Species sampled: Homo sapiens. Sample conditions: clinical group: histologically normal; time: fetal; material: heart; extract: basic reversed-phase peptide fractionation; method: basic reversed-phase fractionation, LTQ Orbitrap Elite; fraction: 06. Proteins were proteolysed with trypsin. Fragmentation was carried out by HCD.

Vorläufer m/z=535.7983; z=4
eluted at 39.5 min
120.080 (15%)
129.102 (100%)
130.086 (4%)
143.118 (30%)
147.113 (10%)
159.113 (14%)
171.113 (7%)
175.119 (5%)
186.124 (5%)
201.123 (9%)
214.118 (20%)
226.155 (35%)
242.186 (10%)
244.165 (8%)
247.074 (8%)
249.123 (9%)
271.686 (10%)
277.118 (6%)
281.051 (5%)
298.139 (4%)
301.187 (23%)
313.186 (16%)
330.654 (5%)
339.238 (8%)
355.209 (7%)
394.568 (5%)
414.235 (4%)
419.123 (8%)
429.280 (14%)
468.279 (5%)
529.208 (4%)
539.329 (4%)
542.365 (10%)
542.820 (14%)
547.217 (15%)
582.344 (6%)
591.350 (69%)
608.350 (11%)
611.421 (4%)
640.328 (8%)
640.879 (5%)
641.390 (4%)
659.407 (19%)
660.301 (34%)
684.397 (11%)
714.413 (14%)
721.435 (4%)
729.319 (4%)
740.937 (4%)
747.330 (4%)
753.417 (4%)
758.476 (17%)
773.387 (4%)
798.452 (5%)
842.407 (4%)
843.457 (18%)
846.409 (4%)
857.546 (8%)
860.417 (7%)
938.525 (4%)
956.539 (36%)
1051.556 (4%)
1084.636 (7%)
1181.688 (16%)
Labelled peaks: 147.113 y1; 244.165 y2; 301.187 y3; 429.280 y4; 542.365 y5; 271.686 y5^2; 714.413 y7; 843.457 y8; 956.539 y9; 1084.636 y10; 542.820 y10^2; 1181.688 y11; 591.350 y11^2; 394.568 y11^3; 640.879 y12^2; 684.397 y13^2; 740.937 y14^2; 798.452 y15^2; 242.186 b2; 414.235 b4; 660.301 b6; 330.654 b6^2; 773.387 b7; 860.417 b8; 129.102 y1-H2O; 130.086 y1-NH3; 226.155 y2-H2O; 938.525 y9-H2O; 582.344 y11-H2O^2; 842.407 b8-H2O; 186.124 internal KG; 201.123 internal IS; 247.074 internal DM; 339.238 internal PKL; 419.123 internal GDMD; 468.279 internal PKLE; 640.328 internal PKLEGD
Candidate: IKGDMDISVPKLEGDLKGPK
P(correct): 99%
Modified residues: none
Molecular formula: C94H162N24O30S
Error: +1.5 ppm
Explained intensity: 69%
Backbone bonds with an ion: 16 of 19
Order not shown by the fragments: I1-K2, G3-D4, G14-D15